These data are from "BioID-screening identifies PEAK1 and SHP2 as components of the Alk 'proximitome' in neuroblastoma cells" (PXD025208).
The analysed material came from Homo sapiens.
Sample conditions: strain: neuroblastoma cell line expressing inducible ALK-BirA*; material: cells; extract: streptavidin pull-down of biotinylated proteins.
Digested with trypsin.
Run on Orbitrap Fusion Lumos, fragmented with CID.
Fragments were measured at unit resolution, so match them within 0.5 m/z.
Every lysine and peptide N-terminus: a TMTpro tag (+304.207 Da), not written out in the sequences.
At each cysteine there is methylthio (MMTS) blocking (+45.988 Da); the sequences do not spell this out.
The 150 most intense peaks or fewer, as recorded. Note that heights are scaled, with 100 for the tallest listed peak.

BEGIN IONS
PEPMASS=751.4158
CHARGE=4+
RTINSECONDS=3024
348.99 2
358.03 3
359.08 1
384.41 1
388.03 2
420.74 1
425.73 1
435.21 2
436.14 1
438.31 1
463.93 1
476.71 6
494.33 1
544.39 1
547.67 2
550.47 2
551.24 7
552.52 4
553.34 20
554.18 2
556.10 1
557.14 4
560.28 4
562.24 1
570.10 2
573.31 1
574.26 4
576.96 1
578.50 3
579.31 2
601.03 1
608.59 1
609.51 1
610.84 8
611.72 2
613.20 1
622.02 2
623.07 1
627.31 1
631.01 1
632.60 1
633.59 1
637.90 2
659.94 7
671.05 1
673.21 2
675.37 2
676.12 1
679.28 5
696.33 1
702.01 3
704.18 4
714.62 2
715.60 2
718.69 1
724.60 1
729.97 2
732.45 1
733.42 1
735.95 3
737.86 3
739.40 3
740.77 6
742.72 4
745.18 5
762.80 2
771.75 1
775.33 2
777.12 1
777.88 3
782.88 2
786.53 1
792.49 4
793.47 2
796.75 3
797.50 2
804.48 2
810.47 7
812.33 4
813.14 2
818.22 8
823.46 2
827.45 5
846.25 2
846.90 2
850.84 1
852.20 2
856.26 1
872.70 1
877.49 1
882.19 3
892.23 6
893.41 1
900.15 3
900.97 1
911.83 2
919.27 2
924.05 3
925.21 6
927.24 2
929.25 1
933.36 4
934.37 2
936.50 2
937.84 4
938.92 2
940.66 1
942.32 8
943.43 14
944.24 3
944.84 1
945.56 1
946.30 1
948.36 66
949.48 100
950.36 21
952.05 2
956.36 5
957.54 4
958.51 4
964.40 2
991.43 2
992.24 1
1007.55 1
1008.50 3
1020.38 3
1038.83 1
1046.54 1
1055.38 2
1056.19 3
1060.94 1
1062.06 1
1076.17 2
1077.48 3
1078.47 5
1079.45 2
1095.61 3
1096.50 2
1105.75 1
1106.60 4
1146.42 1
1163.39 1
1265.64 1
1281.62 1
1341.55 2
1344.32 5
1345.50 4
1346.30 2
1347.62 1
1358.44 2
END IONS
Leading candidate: MDQITAQKEEDKVGGTPSR
Probability correct: 99%
Mods: only the fixed ones
Chemical formula: C109[13C]21H219N29[15N]6O42S
Calculated monoisotopic mass: 3001.6324 Da
Explained intensity: 30%
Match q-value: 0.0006
Species: Homo sapiens
Neutral mass: 3001.634 Da
Order not shown by the fragments: M1-D2, T5-E9, K12-V13, G14-S18
Identified fragments:
574.26  y6+
553.34  y8++
610.84  y9++
675.37  y10++
551.24  b2+
679.28  b3+
792.49  b4+
827.45  b9++
949.48  b11++
943.43  b18+++
793.47  b4+ iso1